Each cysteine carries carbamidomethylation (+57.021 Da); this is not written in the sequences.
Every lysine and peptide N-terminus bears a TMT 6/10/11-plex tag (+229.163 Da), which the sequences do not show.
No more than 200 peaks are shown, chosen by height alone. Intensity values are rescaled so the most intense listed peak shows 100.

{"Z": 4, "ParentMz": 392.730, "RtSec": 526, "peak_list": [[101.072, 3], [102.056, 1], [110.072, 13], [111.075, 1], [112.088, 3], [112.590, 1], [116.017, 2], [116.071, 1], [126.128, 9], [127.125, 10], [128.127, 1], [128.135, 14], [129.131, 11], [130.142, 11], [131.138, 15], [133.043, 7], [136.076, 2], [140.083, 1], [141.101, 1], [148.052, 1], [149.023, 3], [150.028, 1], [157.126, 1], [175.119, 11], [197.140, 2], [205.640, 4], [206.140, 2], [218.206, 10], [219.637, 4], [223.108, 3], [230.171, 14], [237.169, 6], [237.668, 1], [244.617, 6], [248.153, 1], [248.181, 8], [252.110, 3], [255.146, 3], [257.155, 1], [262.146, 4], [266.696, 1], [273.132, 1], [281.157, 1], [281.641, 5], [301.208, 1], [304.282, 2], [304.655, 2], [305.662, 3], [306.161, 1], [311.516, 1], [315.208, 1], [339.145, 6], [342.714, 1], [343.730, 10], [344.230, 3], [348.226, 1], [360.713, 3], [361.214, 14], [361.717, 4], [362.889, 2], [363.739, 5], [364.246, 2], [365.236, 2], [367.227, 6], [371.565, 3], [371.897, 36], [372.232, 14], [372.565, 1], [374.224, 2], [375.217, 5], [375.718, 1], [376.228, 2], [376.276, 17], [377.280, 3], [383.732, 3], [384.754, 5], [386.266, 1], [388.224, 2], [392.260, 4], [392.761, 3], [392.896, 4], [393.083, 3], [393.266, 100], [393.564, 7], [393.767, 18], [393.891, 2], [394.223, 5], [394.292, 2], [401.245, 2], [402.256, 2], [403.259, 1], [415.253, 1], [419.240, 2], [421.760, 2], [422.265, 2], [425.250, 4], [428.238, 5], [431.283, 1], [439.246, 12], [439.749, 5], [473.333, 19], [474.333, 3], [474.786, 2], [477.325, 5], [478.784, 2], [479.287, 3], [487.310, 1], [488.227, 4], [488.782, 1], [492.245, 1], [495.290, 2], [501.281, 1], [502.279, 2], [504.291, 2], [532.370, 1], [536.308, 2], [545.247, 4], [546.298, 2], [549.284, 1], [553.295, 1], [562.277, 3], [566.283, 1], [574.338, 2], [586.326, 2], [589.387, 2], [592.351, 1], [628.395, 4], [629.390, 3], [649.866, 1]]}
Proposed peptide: RHPEQVDTK
Confidence: near certain, 99%
Source protein: E3 ubiquitin-protein ligase MIB2 (Mib2, A0A8I5ZTL8) | Position in protein: 479-487 | Species: Rattus norvegicus | Neutral mass: 1566.891 Da
Explained peaks:
imm Q 101.072
imm E 102.056
imm H 110.072
imm H iso1 111.075
imm R-NH3 112.088
reporter ion 126.128
reporter ion 127.125
reporter ion 128.127
reporter ion 128.135
reporter ion 129.131
reporter ion 130.142
reporter ion 131.138
whole tag 230.171
b4²⁺ 375.217
b4²⁺ iso1 375.718
y1 376.276
y1 iso1 377.280
precursor-H2O⁴⁺ 388.224
b5²⁺ 439.246
b5²⁺ iso1 439.749
y2 477.325
b6²⁺ 488.782
b7²⁺ 546.298
y3-H2O 574.338
y3 592.351

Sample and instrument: The biological material was derived from Rattus norvegicus. Sample conditions: material: adenohypophysis; multiplexed conditions: negative control and GnRH (gonadorelin) treated. Digestion of the proteins employed trypsin. Instrument: Q Exactive HF, HCD.